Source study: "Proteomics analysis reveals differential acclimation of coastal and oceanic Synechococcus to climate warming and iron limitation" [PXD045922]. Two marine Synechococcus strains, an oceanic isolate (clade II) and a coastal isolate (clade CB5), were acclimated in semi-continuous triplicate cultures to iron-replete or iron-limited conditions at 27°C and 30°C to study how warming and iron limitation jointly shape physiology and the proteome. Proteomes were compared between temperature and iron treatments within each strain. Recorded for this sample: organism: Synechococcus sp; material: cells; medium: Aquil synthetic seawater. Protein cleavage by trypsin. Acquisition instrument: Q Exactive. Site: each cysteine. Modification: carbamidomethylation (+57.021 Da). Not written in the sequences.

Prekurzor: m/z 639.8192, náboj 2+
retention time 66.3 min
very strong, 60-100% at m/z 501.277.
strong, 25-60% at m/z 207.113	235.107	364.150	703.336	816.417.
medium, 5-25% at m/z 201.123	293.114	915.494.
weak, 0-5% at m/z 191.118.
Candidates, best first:
1) AYEVLSDPQTR - 0.99
Chemical formula: C55H87N15O20
Precursor error: -1.0 ppm
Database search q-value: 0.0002
Observed mass: 1277.624 Da
Order not shown by the fragments: A1-Y2, S6-D7, P8-R11
Fragment ions: 201.123 is int(LS); 207.113 is a2; 235.107 is b2; 293.114 is int(YE); 364.150 is b3; 501.277 is y4; 703.336 is y6; 816.417 is y7; 915.494 is y8